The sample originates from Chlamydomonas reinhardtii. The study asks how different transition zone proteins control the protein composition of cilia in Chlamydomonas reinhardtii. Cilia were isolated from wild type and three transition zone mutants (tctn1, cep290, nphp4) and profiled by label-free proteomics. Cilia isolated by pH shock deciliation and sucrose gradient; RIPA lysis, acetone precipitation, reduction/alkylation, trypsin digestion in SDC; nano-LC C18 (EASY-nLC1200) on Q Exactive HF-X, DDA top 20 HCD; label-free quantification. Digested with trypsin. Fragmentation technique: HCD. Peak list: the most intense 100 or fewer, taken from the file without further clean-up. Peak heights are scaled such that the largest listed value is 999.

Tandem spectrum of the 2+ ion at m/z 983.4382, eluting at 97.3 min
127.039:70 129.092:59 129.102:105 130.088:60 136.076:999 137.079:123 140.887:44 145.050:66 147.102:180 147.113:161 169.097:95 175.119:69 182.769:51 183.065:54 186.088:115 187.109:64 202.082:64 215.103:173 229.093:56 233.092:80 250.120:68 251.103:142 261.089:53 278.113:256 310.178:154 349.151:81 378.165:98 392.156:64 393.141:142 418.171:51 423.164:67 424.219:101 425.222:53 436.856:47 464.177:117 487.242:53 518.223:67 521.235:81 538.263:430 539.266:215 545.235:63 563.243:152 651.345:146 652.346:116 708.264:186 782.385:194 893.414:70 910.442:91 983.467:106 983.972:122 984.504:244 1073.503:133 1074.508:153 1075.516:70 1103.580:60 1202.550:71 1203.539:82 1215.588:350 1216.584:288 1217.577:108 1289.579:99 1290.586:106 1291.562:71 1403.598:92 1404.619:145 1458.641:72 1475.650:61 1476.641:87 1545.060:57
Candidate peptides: {"VDYNANSEYQMINNYK": "99%"}
Modified residues: none
Elemental formula: C85H124N22O30S
Calculated monoisotopic mass: 1964.8574 Da
Error: +2.2 ppm
Share of listed intensity explained: 61%
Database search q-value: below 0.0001
From protein: Microtubule-associated protein EB1 (CHLRE_17g741200v5, Q84TR5)
Protein positions: 62-77
Residues the ladder does not order: V1-D2, N4-A5
Peak identities:
* 129.102 = y(1)-H2O
* 130.088 = y(1)-NH3
* 136.076 = immonium Y
* 137.079 = immonium Y M+1
* 147.113 = y(1)
* 186.088 = internal NA
* 187.109 = a(2)
* 202.082 = internal NS
* 215.103 = b(2)
* 229.093 = internal NN
* 250.120 = internal YN-CO
* 278.113 = internal YN
* 310.178 = y(2)
* 349.151 = internal YNA
* 378.165 = b(3)
* 392.156 = internal NNY
* 393.141 = internal DYN
* 424.219 = y(3)
* 425.222 = y(3) M+1
* 464.177 = internal DYNA
* 521.235 = y(4)-NH3
* 538.263 = y(4)
* 539.266 = y(4) M+1
* 545.235 = b(5)-H2O
* 563.243 = b(5)
* 651.345 = y(5)
* 652.346 = y(5) M+1
* 782.385 = y(6)
* 893.414 = y(7)-NH3
* 910.442 = y(7)
* 1073.503 = y(8)
* 1074.508 = y(8) M+1
* 1075.516 = y(8) M+2
* 1202.550 = y(9)
* 1289.579 = y(10)
* 1290.586 = y(10) M+1